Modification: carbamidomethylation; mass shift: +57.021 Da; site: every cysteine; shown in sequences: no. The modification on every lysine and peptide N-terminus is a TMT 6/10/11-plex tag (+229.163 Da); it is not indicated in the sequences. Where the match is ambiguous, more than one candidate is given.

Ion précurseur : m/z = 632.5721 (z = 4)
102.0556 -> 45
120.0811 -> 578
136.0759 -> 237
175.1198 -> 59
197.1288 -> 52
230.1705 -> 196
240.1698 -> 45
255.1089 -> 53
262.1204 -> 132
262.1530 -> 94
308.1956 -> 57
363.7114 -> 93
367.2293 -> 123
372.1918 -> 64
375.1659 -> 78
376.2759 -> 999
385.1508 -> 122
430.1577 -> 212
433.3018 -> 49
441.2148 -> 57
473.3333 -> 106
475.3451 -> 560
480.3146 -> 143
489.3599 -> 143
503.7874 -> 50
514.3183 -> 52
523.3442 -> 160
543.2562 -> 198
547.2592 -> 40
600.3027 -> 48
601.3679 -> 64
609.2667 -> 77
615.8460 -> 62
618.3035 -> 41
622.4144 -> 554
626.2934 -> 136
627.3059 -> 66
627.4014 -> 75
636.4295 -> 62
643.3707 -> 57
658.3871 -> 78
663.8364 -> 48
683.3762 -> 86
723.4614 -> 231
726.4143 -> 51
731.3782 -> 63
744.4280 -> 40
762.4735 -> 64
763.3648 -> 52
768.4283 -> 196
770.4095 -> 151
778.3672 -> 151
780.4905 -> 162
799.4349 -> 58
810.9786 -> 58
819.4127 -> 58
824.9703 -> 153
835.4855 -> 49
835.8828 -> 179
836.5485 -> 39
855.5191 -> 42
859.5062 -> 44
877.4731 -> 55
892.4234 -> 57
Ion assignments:
y1 +R 175.1198
y14 2+ 778.3672
y15 2+ +D 835.8828
y16 2+ +L 892.4234
b1 +H 367.2293
b2 +L 480.3146
b3 +Y 643.3707
b4 +T 744.4280
b4-H2O 726.4143
b4-H2O 2+ 363.7114
immonium F 120.0811
immonium Y 136.0759
cleaved tag 230.1705
Putative peptide: HLYTLDGGDIINALCFSPNR with a sodium ion in place of a proton (+21.982 Da); the site is not settled
How sure: tentative

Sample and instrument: The sample originates from Rattus norvegicus. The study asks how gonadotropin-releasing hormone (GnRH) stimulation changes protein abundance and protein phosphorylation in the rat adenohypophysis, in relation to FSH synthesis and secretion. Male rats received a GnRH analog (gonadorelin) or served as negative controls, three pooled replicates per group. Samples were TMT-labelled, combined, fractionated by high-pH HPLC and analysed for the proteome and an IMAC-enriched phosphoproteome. Digestion protease: trypsin. The instrument in this experiment was Q Exactive HF; ions were fragmented by HCD.